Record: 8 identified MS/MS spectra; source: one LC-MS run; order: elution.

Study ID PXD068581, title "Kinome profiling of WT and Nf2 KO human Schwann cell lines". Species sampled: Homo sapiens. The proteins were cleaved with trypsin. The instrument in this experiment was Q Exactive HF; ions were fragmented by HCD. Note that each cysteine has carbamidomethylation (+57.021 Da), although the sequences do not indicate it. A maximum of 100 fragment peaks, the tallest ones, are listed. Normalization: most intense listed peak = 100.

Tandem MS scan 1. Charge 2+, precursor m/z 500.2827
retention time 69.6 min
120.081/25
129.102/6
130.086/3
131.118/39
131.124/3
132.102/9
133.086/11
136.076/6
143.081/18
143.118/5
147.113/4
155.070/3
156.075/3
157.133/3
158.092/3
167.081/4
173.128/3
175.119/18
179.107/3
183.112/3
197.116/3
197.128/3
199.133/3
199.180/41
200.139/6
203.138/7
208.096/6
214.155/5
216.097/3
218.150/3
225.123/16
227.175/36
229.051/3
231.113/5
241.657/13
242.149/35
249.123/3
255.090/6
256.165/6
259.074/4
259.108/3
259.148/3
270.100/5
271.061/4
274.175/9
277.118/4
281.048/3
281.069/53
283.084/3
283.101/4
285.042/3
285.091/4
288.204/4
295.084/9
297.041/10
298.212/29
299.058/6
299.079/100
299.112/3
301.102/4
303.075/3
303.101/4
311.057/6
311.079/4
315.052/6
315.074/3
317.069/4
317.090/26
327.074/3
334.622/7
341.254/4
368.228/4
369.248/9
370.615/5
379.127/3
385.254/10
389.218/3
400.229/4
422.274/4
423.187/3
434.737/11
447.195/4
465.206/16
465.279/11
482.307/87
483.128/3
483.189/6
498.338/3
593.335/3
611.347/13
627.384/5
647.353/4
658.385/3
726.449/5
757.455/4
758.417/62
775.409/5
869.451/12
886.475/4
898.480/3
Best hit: LQFEPPLR
Confidence: high
Modified residues: none
Protein: Mitogen-activated protein kinase kinase kinase kinase 5 (MAP4K5, Q9Y4K4)
Explained peaks: 175.119 is y1 | 288.204 is y2 | 385.254 is y3 | 482.307 is y4 | 241.657 is y4^2 | 611.347 is y5 | 758.417 is y6 | 886.475 is y7 | 242.149 is b2 | 389.218 is b3 | 158.092 is y1-NH3 | 368.228 is y3-NH3 | 465.279 is y4-NH3 | 593.335 is y5-H2O | 869.451 is y7-NH3 | 434.737 is y7-H2O^2 | 225.123 is b2-NH3 | 214.155 is a2 | 120.081 is imm F

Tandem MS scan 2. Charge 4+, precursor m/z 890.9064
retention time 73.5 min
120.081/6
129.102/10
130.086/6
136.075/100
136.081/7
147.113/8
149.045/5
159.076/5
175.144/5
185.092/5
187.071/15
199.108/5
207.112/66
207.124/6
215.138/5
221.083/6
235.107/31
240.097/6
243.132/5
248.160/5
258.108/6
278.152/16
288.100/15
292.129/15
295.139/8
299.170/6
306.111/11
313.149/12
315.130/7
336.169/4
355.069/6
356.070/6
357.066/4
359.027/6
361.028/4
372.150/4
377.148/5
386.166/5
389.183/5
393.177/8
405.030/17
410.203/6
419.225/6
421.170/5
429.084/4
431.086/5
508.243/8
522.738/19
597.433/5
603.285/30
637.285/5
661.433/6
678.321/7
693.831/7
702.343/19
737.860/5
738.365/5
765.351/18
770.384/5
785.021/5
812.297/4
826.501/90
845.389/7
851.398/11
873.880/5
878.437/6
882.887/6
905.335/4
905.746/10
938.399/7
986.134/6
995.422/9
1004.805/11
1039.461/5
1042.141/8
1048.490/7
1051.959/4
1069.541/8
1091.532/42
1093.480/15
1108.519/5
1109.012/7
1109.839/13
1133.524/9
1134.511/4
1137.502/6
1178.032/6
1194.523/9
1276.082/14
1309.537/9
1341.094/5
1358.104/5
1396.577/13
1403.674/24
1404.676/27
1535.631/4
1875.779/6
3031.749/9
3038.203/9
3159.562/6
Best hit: YAGEQGLQYPTHLINPSASHSDTPETEETEMK
Confidence: high
Modified residues: none
Protein: Serine/threonine-protein kinase D1 (PRKD1, Q15139)
Explained peaks: 147.113 is y1 | 278.152 is y2 | 508.243 is y4 | 637.285 is y5 | 1093.480 is y9 | 1194.523 is y10 | 1309.537 is y11 | 1396.577 is y12 | 1875.779 is y17 | 938.399 is y17^2 | 995.422 is y18^2 | 1051.959 is y19^2 | 785.021 is y21^3 | 1276.082 is y23^2 | 1004.805 is y27^3 | 235.107 is b2 | 292.129 is b3 | 421.170 is b4 | 129.102 is y1-H2O | 130.086 is y1-NH3 | 389.183 is y3-H2O | 207.112 is a2 | 393.177 is a4 | 240.097 is int. AGE-H2O | 258.108 is int. AGE | 299.170 is int. QGL | 315.130 is int. GEQ | 336.169 is int. PTH | 372.150 is int. GEQG | 386.166 is int. AGEQ | 136.075 is imm Y

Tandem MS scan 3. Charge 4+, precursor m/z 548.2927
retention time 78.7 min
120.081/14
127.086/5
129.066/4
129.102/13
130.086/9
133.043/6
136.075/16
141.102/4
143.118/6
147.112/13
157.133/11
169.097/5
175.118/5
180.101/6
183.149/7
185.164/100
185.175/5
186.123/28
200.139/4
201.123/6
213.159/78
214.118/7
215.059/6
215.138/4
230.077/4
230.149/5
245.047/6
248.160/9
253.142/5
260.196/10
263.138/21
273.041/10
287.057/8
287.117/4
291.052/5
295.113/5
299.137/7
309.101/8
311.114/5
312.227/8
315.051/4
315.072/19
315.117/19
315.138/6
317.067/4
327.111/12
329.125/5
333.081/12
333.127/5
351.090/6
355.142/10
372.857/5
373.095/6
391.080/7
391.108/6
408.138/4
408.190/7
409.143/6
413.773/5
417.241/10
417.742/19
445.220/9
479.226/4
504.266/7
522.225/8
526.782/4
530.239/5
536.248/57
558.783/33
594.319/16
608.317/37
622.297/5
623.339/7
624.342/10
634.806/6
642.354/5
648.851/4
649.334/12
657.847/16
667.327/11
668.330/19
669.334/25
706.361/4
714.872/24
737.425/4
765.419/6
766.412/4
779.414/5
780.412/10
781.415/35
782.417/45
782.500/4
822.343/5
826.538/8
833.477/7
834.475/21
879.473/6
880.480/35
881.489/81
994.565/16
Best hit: IM(+15.99)SHLGPHLNVVNLLGACTK
Confidence: high
Modified residues: oxidation on M2
Protein: Platelet-derived growth factor receptor beta (PDGFRB, P09619)
Explained peaks: 147.112 is y1 | 248.160 is y2 | 408.190 is y3 | 479.226 is y4 | 536.248 is y5 | 649.334 is y6 | 445.220 is b8^2 | 558.783 is b10^2 | 372.857 is b10^3 | 608.317 is b11^2 | 657.847 is b12^2 | 714.872 is b13^2 | 129.102 is y1-H2O | 130.086 is y1-NH3 | 230.149 is y2-H2O | 642.354 is y12-H2O^2 | 648.851 is b12-H2O^2 | 706.361 is b13-NH3^2 | 133.043 is imm C(cam)

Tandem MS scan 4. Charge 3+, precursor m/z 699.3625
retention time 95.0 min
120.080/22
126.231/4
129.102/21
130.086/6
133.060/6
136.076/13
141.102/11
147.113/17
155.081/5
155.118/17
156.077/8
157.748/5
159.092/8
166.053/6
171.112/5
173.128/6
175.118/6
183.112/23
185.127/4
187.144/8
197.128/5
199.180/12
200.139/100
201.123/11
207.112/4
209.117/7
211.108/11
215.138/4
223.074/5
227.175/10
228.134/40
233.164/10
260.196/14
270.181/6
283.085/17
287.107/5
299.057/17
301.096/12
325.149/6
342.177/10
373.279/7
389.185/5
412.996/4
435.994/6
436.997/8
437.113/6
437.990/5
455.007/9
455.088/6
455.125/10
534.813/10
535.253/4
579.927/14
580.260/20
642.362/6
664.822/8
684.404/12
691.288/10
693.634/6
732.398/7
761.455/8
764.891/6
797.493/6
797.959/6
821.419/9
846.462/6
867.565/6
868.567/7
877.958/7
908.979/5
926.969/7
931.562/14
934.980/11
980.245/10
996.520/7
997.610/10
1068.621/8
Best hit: NLNLNDESQHGLLM(+15.99)QLLK
Confidence: high
Modified residues: oxidation on M14
Protein: Exportin-7 (XPO7, Q9UIA9)
Explained peaks: 147.113 is y1 | 260.196 is y2 | 373.279 is y3 | 187.144 is y3^2 | 761.455 is y6 | 931.562 is y8 | 1068.621 is y9 | 534.813 is y9^2 | 642.362 is y11^2 | 821.419 is y14^2 | 877.958 is y15^2 | 934.980 is y16^2 | 228.134 is b2 | 342.177 is b3 | 129.102 is y1-H2O | 130.086 is y1-NH3 | 867.565 is y8-CH4SO | 211.108 is b2-NH3 | 325.149 is b3-NH3 | 200.139 is a2 | 389.185 is int. LM(+15.99)Q | 868.567 is y8-CH4SO+i

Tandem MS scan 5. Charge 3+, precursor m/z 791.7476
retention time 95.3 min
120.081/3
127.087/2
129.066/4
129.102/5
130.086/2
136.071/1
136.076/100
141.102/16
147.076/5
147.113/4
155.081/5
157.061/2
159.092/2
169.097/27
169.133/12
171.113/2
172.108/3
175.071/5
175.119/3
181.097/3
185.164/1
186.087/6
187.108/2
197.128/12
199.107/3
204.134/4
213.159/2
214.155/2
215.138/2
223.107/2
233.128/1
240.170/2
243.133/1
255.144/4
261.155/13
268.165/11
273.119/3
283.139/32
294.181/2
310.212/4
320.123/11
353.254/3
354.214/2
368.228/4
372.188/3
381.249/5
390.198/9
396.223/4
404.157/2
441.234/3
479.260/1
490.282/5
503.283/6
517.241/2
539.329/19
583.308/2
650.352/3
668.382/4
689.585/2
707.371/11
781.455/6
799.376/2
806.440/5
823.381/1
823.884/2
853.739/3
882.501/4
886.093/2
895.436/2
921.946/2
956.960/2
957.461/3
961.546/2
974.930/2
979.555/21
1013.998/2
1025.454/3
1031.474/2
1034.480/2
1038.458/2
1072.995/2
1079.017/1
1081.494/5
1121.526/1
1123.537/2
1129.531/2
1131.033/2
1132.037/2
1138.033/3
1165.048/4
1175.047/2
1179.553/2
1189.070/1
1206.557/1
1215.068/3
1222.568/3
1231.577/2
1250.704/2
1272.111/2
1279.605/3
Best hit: VSSTWTTTTSATGLPTLEPAPVR
Confidence: fairly high
Modified residues: none
Protein: cGMP-inhibited 3',5'-cyclic phosphodiesterase 3A (PDE3A, Q14432)
Explained peaks: 175.119 is y1 | 539.329 is y5 | 781.455 is y7 | 882.501 is y8 | 979.555 is y9 | 490.282 is y9^2 | 1250.704 is y12 | 187.108 is b2 | 354.214 is y3-NH3 | 961.546 is y9-H2O | 169.097 is b2-H2O | 1034.480 is b10-H2O | 1206.557 is b12-H2O | 268.165 is int. GLP | 441.234 is int. PTLE | 159.092 is imm W

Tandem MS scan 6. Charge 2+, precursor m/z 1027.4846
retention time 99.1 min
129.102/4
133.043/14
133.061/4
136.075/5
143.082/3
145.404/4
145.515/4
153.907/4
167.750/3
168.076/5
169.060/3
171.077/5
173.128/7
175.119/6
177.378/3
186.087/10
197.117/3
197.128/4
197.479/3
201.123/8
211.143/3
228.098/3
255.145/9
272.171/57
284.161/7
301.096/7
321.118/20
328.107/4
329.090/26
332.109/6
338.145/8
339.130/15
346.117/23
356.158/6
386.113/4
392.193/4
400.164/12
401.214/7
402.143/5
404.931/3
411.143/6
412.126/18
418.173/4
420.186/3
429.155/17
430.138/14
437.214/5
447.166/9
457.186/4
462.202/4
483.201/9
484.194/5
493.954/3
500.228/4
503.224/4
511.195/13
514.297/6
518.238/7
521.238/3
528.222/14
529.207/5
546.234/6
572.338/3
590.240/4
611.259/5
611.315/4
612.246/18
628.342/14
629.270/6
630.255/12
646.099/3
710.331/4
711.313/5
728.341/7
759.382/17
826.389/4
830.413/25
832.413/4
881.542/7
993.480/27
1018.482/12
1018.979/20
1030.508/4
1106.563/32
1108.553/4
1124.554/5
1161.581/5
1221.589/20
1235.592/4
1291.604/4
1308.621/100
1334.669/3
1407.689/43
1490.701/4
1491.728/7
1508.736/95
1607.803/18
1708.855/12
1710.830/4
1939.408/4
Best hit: QGCTVTVSDLYAMNLEPR
Confidence: high
Modified residues: only the fixed ones
Protein: Ribosyldihydronicotinamide dehydrogenase [quinone] (NQO2, P16083)
Explained peaks: 175.119 is y1 | 272.171 is y2 | 401.214 is y3 | 514.297 is y4 | 628.342 is y5 | 759.382 is y6 | 830.413 is y7 | 993.480 is y8 | 1106.563 is y9 | 1221.589 is y10 | 1308.621 is y11 | 1407.689 is y12 | 1508.736 is y13 | 1607.803 is y14 | 1708.855 is y15 | 186.087 is b2 | 346.117 is b3 | 447.166 is b4 | 546.234 is b5 | 255.145 is y2-NH3 | 611.315 is y5-NH3 | 1291.604 is y11-NH3 | 168.076 is b2-H2O | 169.060 is b2-NH3 | 328.107 is b3-H2O | 329.090 is b3-NH3 | 429.155 is b4-H2O | 430.138 is b4-NH3 | 528.222 is b5-H2O | 529.207 is b5-NH3 | 629.270 is b6-H2O | 630.255 is b6-NH3 | 728.341 is b7-H2O | 518.238 is a5 | 1018.482 is parent-H2O^2 | 1018.979 is parent-NH3^2 | 173.128 is int. TV-CO | 201.123 is int. TV | 418.173 is int. GCTV | 462.202 is int. CTVT | 133.043 is imm C(cam) | 136.075 is imm Y

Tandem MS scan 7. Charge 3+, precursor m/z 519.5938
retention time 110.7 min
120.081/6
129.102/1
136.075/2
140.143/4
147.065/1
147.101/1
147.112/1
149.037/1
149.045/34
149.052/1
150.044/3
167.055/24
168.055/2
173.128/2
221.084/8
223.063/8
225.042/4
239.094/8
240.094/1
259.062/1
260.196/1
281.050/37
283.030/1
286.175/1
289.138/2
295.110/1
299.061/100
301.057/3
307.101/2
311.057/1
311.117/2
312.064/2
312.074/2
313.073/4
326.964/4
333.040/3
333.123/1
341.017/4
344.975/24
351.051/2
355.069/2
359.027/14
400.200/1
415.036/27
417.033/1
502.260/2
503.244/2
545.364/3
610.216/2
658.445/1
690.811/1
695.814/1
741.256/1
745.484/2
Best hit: M(+15.99)FEGEMASLTAILK
Confidence: fairly high
Modified residues: oxidation on M1
Protein: Ketosamine-3-kinase (FN3KRP, Q9HA64)
Explained peaks: 147.112 is y1 | 260.196 is y2 | 545.364 is y5 | 658.445 is y6 | 745.484 is y7 | 295.110 is b2 | 610.216 is b5 | 741.256 is b6 | 129.102 is y1-H2O | 120.081 is imm F

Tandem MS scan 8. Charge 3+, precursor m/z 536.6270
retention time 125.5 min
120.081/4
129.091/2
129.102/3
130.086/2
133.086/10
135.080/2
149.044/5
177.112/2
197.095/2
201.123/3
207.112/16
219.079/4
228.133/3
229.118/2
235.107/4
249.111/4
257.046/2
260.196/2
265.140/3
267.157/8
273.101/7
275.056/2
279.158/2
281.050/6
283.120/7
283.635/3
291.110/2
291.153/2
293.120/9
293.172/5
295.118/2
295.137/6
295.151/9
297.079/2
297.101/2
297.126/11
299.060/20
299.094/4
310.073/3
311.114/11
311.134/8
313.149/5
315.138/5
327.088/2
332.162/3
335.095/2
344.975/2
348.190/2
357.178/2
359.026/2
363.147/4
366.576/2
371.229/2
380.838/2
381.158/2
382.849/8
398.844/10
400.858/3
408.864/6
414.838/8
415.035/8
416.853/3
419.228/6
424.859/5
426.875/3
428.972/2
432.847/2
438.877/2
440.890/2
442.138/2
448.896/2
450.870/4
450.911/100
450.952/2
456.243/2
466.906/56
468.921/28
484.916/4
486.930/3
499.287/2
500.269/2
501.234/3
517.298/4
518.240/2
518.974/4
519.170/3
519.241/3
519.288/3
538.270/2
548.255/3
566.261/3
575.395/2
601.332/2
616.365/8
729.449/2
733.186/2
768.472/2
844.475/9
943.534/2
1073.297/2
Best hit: SFLAM(+15.99)VVDIVQELK
Confidence: fairly high
Modified residues: oxidation on M5
Protein: Pyridoxal kinase (PDXK, O00764)
Explained peaks: 260.196 is y2 | 517.298 is y4 | 616.365 is y5 | 729.449 is y6 | 844.475 is y7 | 235.107 is b2 | 348.190 is b3 | 419.228 is b4 | 566.261 is b5 | 129.102 is y1-H2O | 130.086 is y1-NH3 | 371.229 is y3-H2O | 499.287 is y4-H2O | 500.269 is y4-NH3 | 548.255 is b5-H2O | 601.332 is b6-CH4SO | 207.112 is a2 | 538.270 is a5 | 120.081 is imm F